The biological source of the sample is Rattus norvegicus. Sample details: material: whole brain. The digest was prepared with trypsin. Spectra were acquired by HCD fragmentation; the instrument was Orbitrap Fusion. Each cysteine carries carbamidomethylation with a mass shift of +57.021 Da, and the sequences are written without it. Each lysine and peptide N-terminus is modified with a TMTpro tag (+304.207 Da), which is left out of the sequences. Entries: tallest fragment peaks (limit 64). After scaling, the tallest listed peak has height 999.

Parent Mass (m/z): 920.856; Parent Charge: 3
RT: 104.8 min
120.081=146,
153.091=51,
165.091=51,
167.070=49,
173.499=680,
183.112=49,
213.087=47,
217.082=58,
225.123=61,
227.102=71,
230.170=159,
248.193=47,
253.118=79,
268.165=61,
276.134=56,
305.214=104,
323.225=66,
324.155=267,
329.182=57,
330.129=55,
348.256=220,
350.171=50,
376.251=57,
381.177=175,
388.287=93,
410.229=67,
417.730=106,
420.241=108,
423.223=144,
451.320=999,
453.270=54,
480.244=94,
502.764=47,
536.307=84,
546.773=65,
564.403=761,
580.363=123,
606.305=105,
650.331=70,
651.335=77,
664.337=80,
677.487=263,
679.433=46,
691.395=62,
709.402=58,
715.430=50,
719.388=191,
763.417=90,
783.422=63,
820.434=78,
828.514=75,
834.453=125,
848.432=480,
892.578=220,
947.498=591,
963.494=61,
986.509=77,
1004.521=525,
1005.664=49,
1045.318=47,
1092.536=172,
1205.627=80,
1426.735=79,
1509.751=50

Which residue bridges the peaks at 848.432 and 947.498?
The gap amounts to 99.066; the matching residue is valine (V) at residue mass 99.068.

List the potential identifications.
DEGLEVGPPEVLDTLSQLLK (99%)

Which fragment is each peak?
451.320 [y1] | 564.403 [y2] | 947.498 [b6] | 1004.521 [b7] | 848.432 [b5] | 324.155 [internal PPE] | 677.487 [y3] | 892.578 [y5] | 719.388 [b4] | 381.177 [internal GPPE] | 423.223 [internal PPEV] | 420.241 [b1] | 606.305 [b3] | 305.214 [whole tag] | 536.307 [internal PPEVL] | 1426.735 [b11] | 820.434 [a5] | 651.335 [internal PPEVLD] | 986.509 [b7-H2O] | 227.102 [internal PE] | 691.395 [a4] | 217.082 [internal DT] | 329.182 [internal LSQ] | 1005.664 [y6]

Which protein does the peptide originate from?
Unconventional myosin-IXb (Myo9b, Q63358), residues 424 to 443.

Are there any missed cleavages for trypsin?
Zero missed sites.

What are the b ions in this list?
b1, b3, b4, b5, b6, b7 and b11.

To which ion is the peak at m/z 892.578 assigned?
Peak at m/z 892.578, assigned y5: the last 5 residues (SQLLK), charge 1+.